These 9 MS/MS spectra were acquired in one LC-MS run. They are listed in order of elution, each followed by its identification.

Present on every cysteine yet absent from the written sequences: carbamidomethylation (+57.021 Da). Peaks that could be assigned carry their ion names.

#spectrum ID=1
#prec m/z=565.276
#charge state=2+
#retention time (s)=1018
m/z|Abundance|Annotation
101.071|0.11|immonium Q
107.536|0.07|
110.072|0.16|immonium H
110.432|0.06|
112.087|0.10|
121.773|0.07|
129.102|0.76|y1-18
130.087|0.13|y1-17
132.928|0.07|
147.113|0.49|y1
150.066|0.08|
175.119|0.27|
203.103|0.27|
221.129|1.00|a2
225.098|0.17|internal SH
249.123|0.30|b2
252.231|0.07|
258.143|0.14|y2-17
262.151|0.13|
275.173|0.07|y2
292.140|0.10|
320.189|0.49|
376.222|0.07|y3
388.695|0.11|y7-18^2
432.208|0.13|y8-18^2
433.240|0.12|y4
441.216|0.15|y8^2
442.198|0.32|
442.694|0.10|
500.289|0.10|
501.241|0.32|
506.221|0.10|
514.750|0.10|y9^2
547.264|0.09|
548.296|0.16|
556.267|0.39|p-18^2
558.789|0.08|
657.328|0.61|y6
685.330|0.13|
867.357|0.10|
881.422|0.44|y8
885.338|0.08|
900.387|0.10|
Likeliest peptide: TFSHSHGTQK
Match probability: 0.99
Matched intensity: 61%; Species: Homo sapiens; Measured neutral mass: 1128.537 Da; Stretches of unproven order: S3-H4, S5-H6

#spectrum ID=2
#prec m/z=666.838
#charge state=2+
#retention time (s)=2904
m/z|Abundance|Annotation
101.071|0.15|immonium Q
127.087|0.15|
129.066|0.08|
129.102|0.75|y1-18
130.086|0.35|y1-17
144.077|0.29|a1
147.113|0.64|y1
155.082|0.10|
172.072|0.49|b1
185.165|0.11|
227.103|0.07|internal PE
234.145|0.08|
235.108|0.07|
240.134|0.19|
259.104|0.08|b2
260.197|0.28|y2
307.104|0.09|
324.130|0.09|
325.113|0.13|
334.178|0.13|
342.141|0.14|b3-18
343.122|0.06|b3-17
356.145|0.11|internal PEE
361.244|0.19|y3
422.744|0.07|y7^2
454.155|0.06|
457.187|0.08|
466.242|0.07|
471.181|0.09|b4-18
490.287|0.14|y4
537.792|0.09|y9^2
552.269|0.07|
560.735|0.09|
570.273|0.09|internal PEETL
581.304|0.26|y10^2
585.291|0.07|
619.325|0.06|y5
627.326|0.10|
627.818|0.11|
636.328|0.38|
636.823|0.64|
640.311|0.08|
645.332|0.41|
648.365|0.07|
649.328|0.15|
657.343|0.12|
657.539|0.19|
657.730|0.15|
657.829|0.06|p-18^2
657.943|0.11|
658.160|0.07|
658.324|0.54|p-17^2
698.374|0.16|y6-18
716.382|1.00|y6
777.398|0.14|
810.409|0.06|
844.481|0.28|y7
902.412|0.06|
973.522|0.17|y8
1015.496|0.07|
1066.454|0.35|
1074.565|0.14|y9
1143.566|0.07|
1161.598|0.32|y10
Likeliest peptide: (+43.01)-QSTEKPEETLK
Match probability: 0.99
Matched intensity: 59%; Species: Homo sapiens; Measured neutral mass: 1331.661 Da; Stretches of unproven order: none

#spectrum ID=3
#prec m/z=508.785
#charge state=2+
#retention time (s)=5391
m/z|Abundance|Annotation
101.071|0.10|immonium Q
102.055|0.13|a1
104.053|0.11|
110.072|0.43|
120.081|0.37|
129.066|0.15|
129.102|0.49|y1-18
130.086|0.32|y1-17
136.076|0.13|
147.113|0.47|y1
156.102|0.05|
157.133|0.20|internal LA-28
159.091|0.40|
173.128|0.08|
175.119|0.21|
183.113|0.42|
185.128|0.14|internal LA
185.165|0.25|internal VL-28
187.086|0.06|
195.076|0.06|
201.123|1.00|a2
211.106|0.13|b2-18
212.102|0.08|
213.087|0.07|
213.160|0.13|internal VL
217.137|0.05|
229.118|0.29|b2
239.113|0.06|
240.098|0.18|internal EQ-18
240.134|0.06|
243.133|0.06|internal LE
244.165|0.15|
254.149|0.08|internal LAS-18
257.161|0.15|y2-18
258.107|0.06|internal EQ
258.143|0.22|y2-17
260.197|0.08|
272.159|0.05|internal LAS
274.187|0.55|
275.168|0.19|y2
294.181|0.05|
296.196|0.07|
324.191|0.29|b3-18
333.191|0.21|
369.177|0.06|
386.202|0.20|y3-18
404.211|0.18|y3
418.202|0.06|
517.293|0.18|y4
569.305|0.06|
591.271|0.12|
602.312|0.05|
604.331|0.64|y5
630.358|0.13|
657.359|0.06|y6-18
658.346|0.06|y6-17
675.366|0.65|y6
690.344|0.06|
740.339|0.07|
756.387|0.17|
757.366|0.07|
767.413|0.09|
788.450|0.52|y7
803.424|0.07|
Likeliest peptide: EVLASLEQK
Match probability: 0.99
Matched intensity: 60%; Species: Homo sapiens; Measured neutral mass: 1015.555 Da; Stretches of unproven order: E1-V2

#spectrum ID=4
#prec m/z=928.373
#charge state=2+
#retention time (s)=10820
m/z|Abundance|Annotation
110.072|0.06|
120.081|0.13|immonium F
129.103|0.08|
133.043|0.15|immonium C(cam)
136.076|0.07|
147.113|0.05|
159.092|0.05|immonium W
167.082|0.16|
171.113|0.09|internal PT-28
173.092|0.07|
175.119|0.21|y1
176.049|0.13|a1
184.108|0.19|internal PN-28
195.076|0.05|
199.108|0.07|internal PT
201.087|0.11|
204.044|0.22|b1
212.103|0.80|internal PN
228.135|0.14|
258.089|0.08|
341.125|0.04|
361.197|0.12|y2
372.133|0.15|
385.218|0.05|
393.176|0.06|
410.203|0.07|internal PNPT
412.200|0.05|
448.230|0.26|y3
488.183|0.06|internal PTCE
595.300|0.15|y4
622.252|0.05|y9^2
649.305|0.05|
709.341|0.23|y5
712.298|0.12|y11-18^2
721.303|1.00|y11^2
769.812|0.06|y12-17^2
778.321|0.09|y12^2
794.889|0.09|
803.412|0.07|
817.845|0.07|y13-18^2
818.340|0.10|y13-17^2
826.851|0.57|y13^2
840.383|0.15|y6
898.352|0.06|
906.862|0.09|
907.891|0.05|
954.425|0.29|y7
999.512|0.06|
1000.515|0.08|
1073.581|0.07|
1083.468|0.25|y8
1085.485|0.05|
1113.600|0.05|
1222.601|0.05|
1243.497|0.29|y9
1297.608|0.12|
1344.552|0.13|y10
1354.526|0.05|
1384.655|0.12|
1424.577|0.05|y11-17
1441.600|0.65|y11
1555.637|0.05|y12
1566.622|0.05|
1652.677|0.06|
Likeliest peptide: (+43.01)-CPNPTCENMNFSWR
Match probability: 0.99
Matched intensity: 74%; Species: Homo sapiens; Measured neutral mass: 1854.731 Da; Stretches of unproven order: none

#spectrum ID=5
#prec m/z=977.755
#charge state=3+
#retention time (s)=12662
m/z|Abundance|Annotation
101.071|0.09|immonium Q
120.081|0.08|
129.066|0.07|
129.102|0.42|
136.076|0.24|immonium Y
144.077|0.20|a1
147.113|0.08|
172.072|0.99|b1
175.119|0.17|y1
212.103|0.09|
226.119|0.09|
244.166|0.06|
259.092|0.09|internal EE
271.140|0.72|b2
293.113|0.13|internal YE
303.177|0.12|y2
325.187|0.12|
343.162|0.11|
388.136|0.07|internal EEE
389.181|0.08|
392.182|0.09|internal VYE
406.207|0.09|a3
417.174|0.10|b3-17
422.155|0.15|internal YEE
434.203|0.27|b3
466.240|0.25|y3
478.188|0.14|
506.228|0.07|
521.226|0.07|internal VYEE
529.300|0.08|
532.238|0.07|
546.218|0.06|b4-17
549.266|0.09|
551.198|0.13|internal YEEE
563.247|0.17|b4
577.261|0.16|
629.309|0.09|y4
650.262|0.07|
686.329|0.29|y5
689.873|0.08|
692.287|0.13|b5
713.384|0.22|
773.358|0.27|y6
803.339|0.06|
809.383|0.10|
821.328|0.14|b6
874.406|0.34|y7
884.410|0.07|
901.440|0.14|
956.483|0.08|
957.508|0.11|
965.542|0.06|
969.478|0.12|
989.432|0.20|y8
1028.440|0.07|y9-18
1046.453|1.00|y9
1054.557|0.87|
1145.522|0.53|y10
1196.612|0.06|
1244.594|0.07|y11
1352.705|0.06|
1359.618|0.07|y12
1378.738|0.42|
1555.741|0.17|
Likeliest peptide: (+43.01)-QVYEEEYGSSLEDDVVGDTSGYYQR
Match probability: 0.99
Matched intensity: 62%; Species: Homo sapiens; Measured neutral mass: 2930.243 Da; Stretches of unproven order: Y7-D13

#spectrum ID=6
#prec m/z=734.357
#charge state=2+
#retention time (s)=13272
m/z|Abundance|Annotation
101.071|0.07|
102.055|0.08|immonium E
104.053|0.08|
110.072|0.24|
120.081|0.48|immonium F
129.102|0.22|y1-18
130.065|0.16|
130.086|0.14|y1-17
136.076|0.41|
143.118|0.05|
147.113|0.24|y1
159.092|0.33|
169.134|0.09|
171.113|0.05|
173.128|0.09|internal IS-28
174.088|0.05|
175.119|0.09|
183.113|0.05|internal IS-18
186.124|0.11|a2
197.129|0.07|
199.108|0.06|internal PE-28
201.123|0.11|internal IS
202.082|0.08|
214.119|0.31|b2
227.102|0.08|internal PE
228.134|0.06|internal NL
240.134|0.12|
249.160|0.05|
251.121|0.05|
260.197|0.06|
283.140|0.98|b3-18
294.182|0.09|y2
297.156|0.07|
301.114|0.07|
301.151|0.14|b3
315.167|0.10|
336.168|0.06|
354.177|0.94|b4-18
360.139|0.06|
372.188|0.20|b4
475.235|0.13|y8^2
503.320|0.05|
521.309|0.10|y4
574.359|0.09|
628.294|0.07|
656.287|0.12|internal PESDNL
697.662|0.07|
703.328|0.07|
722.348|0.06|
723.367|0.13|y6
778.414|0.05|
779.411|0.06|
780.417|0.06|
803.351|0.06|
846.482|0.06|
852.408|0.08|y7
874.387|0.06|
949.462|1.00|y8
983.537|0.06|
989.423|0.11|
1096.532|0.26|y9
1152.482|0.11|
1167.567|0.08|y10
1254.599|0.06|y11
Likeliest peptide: (+43.01)-GISAFPESDNLFK
Match probability: 0.90
Matched intensity: 65%; Species: Homo sapiens; Measured neutral mass: 1466.699 Da; Stretches of unproven order: G1-I2, S8-D9, N10-L11

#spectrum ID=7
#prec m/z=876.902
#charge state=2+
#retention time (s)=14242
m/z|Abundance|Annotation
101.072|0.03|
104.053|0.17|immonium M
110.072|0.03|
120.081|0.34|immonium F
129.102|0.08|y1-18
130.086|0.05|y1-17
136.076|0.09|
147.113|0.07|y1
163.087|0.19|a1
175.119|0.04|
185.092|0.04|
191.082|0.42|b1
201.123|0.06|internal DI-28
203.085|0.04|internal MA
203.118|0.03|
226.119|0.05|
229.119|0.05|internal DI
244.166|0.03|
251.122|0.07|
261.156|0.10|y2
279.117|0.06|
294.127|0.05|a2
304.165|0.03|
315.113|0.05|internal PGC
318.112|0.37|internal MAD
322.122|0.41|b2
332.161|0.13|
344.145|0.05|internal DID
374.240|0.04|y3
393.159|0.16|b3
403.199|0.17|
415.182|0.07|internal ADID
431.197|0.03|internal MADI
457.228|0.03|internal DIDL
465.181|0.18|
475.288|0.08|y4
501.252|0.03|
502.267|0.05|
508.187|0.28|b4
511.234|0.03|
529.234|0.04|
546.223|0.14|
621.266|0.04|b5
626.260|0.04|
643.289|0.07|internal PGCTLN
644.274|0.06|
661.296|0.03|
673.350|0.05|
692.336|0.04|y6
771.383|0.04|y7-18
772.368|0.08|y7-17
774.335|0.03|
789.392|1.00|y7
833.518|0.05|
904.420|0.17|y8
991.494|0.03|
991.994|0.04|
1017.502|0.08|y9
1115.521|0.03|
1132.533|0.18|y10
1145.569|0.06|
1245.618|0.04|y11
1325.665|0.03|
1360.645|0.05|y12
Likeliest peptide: (+43.01)-FMADIDLDPGCTLNK
Match probability: 0.99
Matched intensity: 74%; Species: Homo sapiens; Measured neutral mass: 1751.789 Da; Stretches of unproven order: G10-C11

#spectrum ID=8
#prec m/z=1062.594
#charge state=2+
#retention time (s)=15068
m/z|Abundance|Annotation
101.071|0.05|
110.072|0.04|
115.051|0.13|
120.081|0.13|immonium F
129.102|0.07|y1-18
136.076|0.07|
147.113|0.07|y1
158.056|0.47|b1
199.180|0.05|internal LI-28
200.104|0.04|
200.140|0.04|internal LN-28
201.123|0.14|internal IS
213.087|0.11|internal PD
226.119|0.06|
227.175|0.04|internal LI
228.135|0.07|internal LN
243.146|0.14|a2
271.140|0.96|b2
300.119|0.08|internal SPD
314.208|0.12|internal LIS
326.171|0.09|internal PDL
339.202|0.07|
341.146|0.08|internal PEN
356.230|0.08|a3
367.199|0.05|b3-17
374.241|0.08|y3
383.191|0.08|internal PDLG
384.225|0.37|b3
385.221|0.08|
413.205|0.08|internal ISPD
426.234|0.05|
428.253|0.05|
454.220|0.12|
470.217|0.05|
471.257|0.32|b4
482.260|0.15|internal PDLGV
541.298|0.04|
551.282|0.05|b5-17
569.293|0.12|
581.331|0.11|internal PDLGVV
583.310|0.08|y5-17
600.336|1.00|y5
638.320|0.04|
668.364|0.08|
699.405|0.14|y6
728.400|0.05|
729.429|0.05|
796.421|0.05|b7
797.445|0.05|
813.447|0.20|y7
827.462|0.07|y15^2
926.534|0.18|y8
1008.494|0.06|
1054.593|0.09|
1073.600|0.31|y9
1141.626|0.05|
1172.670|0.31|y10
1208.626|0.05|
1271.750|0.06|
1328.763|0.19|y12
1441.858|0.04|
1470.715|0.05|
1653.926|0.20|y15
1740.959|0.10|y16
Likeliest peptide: (+43.01)-NLISPDLGVVFLNVPENLK
Match probability: 0.99
Matched intensity: 81%; Species: Homo sapiens; Measured neutral mass: 2123.173 Da; Stretches of unproven order: P5-L7, G8-V9, P15-E16, N17-L18

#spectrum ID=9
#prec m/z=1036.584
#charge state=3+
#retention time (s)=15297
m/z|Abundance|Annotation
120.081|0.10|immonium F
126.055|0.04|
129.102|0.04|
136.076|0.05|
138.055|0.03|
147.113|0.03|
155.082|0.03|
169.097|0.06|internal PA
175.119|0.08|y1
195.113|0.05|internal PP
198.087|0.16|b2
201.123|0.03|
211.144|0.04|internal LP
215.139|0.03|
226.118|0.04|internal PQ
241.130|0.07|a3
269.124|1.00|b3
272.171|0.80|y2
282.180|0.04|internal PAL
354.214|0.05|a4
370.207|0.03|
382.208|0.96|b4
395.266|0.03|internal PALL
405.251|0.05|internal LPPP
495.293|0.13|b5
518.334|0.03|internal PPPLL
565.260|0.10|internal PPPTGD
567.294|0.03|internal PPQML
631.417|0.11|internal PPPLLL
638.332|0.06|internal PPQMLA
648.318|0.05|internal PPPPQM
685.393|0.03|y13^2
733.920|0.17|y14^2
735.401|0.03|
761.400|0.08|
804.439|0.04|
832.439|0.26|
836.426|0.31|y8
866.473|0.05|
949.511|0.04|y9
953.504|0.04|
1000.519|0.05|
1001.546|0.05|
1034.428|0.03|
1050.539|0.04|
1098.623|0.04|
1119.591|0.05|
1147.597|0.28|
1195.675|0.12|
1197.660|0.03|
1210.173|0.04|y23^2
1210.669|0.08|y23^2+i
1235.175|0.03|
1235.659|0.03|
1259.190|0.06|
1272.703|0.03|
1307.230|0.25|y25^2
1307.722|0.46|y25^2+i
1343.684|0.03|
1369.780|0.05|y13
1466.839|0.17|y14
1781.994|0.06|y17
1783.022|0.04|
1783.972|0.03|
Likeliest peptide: (+43.01)-GPALLPPPPQMLAPAFPPPLLLPPPTGDPR
Match probability: 0.90
Matched intensity: 76%; Species: Homo sapiens; Measured neutral mass: 3106.730 Da; Stretches of unproven order: G1-P2, P8-A13, P14-F16, P18-L21, P23-D28

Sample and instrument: Source species: Homo sapiens. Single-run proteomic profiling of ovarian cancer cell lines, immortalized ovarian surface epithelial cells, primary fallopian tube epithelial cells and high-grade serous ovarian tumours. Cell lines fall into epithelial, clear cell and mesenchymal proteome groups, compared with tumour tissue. Experimental condition: material: cell line; strain: KURAMOCHI. Protease used: trypsin. Fragmentation | HCD.